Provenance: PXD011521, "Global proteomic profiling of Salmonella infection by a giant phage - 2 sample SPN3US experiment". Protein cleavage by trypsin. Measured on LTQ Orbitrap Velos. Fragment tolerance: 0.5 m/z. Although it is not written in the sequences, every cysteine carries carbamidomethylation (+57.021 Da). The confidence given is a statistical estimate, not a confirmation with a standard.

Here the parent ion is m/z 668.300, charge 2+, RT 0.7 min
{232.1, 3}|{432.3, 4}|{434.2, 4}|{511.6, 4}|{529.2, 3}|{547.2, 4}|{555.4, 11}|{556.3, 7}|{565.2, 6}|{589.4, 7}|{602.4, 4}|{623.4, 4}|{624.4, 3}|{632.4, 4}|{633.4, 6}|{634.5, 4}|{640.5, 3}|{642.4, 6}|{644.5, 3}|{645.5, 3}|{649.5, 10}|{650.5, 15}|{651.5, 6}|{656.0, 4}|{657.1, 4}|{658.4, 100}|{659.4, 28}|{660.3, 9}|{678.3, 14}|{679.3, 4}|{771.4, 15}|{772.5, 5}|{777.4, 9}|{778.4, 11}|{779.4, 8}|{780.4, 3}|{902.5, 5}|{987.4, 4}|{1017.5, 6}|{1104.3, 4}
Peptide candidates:
* TGCDMLPETVGR, confident
Monoisotopic mass: 1334.5959 Da; Matched intensity: 52%; Stretches of unproven order: T1-G2, P7-E8, T9-V10, G11-R12
Fragment assignments:
  232.1 y2
  432.3 y4
  658.4 y6
  771.4 y7
  902.5 y8
  1017.5 y9
  589.4 y10++
  434.2 b4
  565.2 b5
  678.3 b6
  1104.3 b10
  547.2 b5-H2O
  987.4 b9-H2O
  679.3 b6 isotope
  772.5 y7 isotope